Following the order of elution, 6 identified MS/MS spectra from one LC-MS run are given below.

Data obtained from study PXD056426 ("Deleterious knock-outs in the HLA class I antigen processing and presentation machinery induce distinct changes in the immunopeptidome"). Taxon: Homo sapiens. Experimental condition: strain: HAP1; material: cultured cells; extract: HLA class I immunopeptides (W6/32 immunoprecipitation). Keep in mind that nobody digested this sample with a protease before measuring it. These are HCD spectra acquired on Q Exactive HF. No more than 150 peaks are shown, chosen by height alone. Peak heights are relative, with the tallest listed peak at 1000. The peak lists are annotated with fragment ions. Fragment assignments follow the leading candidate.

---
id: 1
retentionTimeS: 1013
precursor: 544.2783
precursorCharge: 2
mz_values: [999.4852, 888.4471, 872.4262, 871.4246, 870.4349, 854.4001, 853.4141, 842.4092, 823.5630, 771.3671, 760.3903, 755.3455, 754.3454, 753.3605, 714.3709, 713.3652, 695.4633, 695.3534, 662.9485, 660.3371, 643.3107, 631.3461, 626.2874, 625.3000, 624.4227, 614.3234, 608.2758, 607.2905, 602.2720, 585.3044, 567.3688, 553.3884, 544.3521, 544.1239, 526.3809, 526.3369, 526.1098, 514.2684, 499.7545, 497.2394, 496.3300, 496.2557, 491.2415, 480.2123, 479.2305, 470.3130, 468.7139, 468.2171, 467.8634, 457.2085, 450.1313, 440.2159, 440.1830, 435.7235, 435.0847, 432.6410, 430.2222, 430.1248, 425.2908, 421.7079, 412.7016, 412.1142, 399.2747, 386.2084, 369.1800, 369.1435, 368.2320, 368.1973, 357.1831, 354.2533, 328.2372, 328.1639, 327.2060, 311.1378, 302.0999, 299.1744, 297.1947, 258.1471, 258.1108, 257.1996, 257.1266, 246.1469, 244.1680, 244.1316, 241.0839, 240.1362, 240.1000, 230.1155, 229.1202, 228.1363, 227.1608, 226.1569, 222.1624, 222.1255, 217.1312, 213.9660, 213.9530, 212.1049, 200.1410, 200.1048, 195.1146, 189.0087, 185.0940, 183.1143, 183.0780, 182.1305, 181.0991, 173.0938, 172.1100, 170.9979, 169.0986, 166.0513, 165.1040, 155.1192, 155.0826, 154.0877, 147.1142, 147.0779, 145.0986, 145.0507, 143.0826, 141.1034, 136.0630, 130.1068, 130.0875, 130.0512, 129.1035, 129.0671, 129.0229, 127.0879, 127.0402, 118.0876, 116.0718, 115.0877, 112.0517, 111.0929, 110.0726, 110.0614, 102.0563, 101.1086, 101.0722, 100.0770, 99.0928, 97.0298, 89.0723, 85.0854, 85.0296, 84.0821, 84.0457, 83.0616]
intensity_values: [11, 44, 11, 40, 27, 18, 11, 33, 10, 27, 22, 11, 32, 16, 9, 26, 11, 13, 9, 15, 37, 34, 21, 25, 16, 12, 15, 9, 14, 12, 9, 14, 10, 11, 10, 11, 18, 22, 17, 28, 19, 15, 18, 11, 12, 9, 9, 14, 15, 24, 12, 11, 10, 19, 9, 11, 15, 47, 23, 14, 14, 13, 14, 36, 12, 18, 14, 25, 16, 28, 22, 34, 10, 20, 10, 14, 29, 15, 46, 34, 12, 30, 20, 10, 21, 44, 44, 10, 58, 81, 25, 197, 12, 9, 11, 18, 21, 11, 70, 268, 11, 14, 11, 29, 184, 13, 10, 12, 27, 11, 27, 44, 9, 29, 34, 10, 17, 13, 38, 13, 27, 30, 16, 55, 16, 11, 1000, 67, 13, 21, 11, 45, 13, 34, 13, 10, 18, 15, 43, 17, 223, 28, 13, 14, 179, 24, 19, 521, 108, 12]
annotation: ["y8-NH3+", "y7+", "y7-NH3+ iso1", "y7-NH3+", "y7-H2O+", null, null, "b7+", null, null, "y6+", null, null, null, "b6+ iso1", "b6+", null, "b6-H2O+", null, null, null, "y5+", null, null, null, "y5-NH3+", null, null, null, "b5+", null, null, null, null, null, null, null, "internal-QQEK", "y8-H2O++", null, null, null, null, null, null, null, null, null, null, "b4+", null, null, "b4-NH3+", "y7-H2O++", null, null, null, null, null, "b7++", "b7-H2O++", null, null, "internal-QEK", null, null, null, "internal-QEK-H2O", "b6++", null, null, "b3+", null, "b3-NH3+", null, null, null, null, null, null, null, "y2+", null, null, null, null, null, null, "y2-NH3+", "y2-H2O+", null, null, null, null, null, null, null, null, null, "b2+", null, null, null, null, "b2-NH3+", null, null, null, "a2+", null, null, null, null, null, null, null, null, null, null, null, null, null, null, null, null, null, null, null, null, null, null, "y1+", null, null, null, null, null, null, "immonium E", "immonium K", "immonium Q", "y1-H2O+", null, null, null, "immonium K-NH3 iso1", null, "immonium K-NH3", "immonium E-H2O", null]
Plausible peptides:
* AQQEKQEQV (99%)
PTMs: none; Theoretical neutral mass: 1086.5306 Da; Share of listed intensity explained: 39%

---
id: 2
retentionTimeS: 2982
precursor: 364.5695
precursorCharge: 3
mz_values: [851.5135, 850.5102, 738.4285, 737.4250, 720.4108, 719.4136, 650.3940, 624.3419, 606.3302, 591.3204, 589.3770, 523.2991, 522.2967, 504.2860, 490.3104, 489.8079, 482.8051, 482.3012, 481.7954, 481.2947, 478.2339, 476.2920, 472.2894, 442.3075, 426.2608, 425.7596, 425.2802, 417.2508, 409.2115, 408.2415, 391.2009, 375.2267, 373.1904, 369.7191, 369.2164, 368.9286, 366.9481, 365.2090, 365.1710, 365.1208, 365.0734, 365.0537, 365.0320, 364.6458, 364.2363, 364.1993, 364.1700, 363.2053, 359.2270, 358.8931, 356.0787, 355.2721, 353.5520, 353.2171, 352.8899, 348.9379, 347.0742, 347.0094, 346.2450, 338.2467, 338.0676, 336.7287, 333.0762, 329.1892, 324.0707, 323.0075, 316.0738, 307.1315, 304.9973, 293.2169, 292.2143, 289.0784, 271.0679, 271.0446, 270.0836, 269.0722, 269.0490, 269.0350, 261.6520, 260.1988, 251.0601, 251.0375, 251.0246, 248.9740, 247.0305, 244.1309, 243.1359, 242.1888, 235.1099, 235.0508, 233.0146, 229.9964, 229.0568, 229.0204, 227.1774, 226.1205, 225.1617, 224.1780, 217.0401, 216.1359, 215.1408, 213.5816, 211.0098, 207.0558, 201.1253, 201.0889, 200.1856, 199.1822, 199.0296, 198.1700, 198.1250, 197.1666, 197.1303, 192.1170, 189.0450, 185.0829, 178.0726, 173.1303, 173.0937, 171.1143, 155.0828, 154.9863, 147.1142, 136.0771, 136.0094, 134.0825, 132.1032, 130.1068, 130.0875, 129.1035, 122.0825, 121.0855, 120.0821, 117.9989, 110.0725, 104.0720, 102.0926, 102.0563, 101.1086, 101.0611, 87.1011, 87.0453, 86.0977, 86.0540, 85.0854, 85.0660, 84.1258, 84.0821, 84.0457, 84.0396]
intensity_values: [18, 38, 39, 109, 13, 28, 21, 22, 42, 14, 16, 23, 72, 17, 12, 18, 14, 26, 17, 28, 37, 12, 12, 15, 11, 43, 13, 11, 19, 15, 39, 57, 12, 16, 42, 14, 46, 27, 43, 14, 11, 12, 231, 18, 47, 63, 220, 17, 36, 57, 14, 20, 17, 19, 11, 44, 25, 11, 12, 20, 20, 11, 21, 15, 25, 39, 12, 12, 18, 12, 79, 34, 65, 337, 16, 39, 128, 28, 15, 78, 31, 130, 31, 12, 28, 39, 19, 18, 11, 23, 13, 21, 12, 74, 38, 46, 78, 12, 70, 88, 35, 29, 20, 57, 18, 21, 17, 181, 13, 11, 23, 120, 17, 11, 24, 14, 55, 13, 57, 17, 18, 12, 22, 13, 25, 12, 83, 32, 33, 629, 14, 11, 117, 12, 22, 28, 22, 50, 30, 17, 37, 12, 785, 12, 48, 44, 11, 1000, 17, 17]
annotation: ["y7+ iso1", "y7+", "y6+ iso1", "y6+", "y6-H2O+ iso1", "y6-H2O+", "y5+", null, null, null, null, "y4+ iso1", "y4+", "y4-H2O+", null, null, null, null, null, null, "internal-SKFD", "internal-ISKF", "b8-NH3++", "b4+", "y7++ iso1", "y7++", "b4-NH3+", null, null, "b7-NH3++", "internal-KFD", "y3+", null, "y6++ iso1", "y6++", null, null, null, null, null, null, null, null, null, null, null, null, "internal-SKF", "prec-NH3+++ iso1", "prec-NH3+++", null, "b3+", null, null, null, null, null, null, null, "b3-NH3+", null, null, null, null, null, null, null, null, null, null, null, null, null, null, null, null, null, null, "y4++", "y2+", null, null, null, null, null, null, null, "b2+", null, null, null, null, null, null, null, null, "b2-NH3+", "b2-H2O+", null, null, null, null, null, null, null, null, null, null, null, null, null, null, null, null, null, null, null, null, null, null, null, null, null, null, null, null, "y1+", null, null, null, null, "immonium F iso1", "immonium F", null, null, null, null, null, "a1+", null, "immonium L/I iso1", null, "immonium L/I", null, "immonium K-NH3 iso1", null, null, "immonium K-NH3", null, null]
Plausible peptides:
* KLISKFDKL (99%)
PTMs: none; Theoretical neutral mass: 1090.6750 Da; Share of listed intensity explained: 41%

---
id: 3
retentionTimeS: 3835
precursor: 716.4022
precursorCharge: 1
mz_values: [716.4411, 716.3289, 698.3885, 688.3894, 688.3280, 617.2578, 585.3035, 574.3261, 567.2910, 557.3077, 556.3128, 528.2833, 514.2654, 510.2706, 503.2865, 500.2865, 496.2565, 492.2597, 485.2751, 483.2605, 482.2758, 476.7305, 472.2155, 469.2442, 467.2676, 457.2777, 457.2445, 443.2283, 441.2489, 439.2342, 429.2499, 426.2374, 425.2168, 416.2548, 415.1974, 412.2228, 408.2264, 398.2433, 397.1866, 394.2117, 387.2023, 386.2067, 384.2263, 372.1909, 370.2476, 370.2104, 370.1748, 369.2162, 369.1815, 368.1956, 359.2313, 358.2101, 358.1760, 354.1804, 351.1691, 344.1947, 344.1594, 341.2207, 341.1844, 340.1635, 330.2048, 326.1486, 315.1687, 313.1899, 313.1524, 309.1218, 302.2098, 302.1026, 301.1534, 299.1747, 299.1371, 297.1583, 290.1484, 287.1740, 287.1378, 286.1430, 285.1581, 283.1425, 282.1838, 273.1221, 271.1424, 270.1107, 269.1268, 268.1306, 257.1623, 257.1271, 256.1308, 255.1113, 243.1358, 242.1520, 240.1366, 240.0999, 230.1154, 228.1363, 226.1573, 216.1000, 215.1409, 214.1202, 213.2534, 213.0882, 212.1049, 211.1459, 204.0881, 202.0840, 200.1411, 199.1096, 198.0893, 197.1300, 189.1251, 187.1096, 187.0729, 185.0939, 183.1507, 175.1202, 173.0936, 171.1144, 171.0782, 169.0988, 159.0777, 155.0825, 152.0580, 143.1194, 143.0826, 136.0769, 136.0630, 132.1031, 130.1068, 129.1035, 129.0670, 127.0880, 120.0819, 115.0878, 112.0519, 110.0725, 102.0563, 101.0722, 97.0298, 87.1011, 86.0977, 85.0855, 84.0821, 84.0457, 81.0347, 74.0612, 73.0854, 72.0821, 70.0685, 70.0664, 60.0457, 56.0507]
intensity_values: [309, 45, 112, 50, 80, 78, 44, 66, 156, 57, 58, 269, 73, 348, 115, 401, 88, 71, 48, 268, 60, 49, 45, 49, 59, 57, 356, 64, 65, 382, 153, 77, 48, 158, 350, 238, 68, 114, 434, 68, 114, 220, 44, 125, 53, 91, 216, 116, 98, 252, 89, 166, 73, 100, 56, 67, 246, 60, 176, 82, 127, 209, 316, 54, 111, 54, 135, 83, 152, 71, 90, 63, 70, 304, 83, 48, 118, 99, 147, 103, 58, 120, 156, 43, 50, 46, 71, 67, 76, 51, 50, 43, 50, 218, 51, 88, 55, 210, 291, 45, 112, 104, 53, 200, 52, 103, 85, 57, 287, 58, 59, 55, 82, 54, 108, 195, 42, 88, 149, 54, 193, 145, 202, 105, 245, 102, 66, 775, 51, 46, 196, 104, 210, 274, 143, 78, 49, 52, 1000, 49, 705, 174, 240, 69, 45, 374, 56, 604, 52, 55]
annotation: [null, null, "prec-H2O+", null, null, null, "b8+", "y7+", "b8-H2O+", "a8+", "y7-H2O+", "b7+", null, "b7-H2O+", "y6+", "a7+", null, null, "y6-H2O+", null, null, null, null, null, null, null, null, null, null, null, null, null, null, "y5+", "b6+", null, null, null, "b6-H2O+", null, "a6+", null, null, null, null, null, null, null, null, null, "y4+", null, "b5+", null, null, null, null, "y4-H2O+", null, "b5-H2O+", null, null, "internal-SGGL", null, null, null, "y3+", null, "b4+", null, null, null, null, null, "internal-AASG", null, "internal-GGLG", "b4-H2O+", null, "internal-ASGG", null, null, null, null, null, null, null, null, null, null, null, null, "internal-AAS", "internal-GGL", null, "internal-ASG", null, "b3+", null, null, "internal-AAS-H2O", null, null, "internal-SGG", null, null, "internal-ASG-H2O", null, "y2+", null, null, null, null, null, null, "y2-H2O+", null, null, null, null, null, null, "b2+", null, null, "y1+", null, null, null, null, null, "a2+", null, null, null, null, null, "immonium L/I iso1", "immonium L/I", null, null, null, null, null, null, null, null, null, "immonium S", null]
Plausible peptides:
* AAASGGLGL (95%)
PTMs: none; Theoretical neutral mass: 715.3865 Da; Share of listed intensity explained: 34%

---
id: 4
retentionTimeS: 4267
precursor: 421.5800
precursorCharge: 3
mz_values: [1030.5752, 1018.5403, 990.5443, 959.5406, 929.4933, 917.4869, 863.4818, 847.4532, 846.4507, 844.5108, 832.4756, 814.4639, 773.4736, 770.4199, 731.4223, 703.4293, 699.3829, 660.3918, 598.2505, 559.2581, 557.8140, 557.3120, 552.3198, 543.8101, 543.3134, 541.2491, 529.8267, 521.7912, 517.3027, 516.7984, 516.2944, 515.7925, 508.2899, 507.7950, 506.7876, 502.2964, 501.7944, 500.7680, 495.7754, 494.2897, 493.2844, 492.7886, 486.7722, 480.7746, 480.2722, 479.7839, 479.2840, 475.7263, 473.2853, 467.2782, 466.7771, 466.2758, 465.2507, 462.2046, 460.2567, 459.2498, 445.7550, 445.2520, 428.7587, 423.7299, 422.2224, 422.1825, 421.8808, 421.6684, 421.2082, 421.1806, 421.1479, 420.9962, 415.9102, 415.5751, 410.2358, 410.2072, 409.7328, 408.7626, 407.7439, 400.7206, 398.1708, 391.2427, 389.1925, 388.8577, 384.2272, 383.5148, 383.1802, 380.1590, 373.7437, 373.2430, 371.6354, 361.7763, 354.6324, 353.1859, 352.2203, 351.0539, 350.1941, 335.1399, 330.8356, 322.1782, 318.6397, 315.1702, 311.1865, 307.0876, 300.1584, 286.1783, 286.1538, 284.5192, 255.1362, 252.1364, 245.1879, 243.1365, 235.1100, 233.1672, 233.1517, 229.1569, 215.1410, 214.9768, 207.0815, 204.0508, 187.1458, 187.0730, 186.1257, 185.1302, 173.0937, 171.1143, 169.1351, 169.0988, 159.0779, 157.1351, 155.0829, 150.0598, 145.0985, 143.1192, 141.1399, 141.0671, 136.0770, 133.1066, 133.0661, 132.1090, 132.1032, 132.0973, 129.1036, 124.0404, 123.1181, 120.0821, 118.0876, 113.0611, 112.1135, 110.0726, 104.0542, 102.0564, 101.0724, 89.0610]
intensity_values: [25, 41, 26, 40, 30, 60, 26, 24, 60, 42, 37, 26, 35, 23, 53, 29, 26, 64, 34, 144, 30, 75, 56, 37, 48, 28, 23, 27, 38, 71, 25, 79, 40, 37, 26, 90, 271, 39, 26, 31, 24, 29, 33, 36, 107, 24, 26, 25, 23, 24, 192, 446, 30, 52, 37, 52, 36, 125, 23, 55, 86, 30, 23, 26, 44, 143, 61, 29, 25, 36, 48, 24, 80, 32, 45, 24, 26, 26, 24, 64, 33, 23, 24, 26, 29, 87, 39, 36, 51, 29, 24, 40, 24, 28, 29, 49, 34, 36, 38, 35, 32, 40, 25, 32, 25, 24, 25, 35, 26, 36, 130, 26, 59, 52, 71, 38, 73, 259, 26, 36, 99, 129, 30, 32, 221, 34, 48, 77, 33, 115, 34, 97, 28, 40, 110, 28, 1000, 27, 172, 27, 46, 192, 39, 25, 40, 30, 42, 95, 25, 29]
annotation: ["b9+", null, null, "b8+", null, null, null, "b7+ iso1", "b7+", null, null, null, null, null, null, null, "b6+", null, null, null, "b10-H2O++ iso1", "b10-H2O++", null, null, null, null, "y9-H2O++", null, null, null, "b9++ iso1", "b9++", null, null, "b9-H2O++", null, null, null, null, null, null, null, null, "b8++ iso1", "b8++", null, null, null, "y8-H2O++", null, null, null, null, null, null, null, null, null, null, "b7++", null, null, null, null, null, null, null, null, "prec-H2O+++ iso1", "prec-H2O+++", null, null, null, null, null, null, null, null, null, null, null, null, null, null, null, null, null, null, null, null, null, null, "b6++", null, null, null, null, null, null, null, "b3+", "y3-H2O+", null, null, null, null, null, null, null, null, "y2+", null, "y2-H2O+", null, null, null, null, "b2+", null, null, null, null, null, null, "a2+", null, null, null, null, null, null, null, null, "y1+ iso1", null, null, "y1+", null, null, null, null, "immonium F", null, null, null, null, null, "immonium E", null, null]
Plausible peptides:
* GEIKRDFIATL (99%)
PTMs: none; Theoretical neutral mass: 1261.7030 Da; Share of listed intensity explained: 31%

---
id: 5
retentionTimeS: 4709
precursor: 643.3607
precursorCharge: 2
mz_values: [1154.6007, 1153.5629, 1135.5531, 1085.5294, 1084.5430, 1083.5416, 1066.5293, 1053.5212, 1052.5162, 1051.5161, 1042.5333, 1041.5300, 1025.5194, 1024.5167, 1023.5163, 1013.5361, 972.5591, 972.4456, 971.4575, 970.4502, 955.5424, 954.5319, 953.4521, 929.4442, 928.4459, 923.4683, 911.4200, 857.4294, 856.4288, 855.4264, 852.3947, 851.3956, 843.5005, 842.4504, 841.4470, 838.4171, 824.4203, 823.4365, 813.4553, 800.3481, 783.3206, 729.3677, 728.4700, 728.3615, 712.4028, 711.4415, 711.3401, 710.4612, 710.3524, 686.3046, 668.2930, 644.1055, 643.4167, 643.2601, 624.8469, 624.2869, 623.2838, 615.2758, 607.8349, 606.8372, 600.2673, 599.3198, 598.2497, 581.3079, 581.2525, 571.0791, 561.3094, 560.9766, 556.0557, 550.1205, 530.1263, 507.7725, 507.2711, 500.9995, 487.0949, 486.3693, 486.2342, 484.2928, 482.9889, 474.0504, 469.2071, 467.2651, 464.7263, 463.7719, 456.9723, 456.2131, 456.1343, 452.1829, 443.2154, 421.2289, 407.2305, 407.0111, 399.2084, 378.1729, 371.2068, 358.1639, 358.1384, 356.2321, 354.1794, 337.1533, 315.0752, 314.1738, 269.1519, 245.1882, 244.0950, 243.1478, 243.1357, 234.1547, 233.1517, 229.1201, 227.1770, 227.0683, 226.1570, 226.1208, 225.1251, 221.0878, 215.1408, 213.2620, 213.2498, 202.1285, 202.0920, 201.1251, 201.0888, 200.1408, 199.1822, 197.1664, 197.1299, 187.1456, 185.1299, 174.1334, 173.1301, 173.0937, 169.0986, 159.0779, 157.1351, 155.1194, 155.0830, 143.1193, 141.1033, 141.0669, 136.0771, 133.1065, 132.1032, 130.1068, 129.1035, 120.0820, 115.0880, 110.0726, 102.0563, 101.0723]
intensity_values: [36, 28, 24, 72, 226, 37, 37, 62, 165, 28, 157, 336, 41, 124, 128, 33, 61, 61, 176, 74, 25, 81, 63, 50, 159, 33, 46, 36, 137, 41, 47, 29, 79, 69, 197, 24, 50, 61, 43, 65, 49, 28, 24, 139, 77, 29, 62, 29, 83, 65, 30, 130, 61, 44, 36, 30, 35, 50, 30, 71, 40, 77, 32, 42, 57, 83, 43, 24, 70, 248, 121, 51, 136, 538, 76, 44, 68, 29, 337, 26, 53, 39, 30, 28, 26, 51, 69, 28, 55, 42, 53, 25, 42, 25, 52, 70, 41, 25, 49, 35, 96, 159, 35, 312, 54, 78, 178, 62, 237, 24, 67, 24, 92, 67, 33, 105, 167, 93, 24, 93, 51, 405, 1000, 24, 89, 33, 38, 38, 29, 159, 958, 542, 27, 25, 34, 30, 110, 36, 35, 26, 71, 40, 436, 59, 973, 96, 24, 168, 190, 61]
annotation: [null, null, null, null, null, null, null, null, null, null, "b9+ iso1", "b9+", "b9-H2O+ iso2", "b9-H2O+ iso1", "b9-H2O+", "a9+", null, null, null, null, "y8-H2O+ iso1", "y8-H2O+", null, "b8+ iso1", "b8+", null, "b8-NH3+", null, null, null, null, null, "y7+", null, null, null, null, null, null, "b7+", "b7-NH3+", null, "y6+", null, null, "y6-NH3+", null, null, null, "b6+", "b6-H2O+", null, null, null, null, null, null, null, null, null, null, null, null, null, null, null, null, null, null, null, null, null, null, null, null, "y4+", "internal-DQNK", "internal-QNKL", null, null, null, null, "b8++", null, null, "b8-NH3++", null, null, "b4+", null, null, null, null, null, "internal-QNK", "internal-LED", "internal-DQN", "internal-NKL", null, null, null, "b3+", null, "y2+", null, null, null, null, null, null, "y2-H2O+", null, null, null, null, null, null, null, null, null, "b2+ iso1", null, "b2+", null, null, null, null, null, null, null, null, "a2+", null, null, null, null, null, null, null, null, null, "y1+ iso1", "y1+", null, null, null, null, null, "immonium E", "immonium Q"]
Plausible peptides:
* AELEDQNKLLL (99%)
PTMs: none; Theoretical neutral mass: 1284.6925 Da; Share of listed intensity explained: 32%
Apparently also in the isolation window: SLLDSRSYETL [z=2] - b2+ 201.1251, y2+ 233.1517, y7+ 855.4264, y8+ 970.4502, b9+ 1051.5161, y9+ 1083.5416

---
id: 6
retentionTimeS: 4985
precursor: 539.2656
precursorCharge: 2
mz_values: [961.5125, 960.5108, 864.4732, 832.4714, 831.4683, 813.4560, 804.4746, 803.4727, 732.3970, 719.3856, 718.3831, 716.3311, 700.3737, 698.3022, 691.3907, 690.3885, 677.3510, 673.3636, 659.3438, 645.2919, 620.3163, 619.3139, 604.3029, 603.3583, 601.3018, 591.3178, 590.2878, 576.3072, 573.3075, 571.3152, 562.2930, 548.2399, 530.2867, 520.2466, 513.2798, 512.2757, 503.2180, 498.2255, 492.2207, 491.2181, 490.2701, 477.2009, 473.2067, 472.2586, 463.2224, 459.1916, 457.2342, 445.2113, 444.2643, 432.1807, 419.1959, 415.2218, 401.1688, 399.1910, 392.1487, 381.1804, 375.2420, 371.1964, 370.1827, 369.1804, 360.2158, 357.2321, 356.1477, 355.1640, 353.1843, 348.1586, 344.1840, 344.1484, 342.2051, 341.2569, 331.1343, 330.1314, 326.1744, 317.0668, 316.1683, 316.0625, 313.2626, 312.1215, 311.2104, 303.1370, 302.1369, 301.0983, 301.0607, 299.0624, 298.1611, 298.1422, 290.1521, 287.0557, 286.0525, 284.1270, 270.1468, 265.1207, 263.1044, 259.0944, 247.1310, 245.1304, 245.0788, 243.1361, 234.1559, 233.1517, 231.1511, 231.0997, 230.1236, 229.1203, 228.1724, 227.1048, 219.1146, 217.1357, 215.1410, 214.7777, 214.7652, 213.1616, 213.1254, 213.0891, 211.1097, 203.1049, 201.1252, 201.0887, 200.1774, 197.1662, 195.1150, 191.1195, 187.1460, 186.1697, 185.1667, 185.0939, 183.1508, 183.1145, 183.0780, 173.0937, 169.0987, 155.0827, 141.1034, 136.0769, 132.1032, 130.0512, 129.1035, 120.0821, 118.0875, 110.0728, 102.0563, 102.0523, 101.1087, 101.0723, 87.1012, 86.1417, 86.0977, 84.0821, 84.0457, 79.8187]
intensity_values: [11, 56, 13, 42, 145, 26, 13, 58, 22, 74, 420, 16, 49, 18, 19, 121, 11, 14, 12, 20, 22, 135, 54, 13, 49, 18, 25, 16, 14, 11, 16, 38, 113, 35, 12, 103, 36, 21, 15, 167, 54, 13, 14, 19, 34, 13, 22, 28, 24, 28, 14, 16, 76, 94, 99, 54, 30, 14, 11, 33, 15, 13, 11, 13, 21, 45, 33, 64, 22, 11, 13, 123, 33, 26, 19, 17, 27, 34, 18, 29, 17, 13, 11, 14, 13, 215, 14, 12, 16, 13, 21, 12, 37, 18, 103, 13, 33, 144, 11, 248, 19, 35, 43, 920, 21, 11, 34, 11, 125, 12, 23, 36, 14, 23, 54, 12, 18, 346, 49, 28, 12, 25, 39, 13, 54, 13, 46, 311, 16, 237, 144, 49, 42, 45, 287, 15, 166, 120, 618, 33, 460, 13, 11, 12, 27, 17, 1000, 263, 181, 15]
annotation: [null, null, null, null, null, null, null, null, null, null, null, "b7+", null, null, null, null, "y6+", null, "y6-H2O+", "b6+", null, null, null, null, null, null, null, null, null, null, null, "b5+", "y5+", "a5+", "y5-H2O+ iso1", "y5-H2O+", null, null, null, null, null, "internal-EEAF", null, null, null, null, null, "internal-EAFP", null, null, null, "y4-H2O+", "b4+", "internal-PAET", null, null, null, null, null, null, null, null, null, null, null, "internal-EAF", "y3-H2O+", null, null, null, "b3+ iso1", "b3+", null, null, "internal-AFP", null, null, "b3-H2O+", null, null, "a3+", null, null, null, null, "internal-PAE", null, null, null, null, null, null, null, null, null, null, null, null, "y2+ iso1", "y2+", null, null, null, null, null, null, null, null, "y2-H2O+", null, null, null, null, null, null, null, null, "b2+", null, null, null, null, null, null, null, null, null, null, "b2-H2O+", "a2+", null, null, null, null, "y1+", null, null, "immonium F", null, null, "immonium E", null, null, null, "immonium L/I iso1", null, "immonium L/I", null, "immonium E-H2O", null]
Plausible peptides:
* AEEAFPAETL (99%)
PTMs: none; Theoretical neutral mass: 1076.5026 Da; Share of listed intensity explained: 40%
Apparently also in the isolation window: KVFDEVIEV [z=2] - y1+ 118.0875, b2+ 228.1724, y2+ 247.1310, y3+ 360.2158, b3+ 375.2420, b4+ 490.2701, b5+ 619.3139, b6+ 718.3831, b7+ 831.4683, b8+ 960.5108